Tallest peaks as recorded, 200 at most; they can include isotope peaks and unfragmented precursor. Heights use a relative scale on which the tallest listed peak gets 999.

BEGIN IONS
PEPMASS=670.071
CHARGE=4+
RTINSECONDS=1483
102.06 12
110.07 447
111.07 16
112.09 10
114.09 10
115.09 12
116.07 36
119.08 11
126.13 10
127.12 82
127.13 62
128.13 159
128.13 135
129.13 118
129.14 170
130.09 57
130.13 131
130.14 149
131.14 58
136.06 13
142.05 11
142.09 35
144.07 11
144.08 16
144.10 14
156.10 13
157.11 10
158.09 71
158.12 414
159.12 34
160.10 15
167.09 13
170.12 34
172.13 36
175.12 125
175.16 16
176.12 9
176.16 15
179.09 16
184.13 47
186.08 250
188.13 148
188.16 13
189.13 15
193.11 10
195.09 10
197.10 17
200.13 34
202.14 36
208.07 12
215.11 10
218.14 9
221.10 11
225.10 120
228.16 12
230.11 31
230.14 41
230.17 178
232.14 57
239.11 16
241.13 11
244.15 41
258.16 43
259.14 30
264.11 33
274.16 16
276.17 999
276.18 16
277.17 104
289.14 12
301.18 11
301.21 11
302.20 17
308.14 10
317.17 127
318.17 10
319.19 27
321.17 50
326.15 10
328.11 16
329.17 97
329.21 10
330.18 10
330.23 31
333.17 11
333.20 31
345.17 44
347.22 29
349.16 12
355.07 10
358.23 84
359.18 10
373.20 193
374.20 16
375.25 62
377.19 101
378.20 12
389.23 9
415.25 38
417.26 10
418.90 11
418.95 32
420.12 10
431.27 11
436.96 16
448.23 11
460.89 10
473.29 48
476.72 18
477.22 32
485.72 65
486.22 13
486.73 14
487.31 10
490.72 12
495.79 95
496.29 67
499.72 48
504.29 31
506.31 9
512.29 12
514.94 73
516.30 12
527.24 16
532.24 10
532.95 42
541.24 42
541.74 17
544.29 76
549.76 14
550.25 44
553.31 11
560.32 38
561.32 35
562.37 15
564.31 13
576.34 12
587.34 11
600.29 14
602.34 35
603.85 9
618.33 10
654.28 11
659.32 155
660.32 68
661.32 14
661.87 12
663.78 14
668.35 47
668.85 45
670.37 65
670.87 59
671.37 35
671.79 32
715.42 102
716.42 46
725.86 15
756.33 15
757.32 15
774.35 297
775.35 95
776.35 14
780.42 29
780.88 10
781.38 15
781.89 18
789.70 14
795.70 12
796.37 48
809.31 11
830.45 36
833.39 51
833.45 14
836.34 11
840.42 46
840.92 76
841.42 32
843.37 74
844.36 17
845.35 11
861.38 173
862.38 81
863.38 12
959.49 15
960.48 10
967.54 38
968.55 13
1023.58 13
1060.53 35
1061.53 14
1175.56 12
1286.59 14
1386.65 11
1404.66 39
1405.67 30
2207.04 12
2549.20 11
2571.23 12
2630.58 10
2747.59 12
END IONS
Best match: (tmt)-QGEDN(deam)SHTQDTEDLEK(tmt)DTR (firm, 99%)
PTMs: a TMT 6/10/11-plex tag on the N-terminus, deamidation on N5 and a TMT 6/10/11-plex tag on K16; Formula: C102[13C]8H175N29[15N]2O46; Theoretical neutral mass: 2676.2517 Da; Matched intensity: 59%; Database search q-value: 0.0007; From protein: Protein LYRIC (Mtdh, Q80WJ7); Protein's organism: Mus musculus; Measured neutral mass: 2676.255 Da; Residues the ladder does not order: T11-E12, L14-D17
Peak identities: 276.17 y2, 110.07 imm(H), 774.35 b5, 230.17 whole tag, 861.38 b6, 129.14 reporter ion, 128.13 reporter ion, 659.32 b4, 130.14 reporter ion, 128.13 reporter ion, 130.13 reporter ion, 175.12 y1, 225.10 internal-SH, 129.13 reporter ion, 277.17 y2 isotope, 715.42 internal-DLEK(tmt), 775.35 b5 isotope, 495.79 y6^2+, 358.23 b1, 127.12 reporter ion, 862.38 b6 isotope, 840.92 y12^2+ isotope, 544.29 b3, 843.37 b6-H2O, 158.09 y1-NH3, 660.32 b4 isotope, 496.29 y6^2+ isotope, 127.13 reporter ion, 131.14 reporter ion, 833.39 a6, 499.72 b7^2+, 473.29 internal-K(tmt)D, 668.35 y9^2+, 840.42 y12^2+, 716.42 internal-DLEK(tmt) isotope, 668.85 y9^2+ isotope, 550.25 b8^2+, 258.16 y2-H2O, 541.24 b8-H2O^2+, 415.25 b2, 602.34 internal-EK(tmt)D, 841.42 y12^2+ 2nd isotope, 671.79 b10^2+, 230.11 internal-TQ, 330.23 a1, 259.14 y2-NH3, 781.89 y11-NH3^2+ isotope, 541.74 b8-H2O^2+ isotope, 197.10 internal-SH-CO, 239.11 internal-HT, 111.07 imm(H) isotope, 756.33 b5-H2O, 757.32 b5-NH3, 781.38 y11-NH3^2+, 725.86 y10^2+, 776.35 b5 2nd isotope, 102.06 imm(E), 516.30 a3, 490.72 b7-H2O^2+, 863.38 b6 2nd isotope, 553.31 y7^2+, 221.10 internal-HT-H2O, 126.13 reporter ion, 780.88 y11-H2O^2+, 326.15 internal-SHT, 308.14 internal-SHT-H2O, 157.11 y1-H2O, 487.31 internal-EK(tmt), 112.09 imm(R-NH3), 176.12 y1 isotope

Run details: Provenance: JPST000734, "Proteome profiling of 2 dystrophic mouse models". Organism: Mus musculus. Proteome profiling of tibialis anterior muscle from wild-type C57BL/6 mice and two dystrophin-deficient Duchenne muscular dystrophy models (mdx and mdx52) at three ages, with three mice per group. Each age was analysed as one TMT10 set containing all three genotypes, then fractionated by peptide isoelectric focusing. Cleavage enzyme: trypsin. Note that the data were acquired on Q Exactive with HCD fragmentation.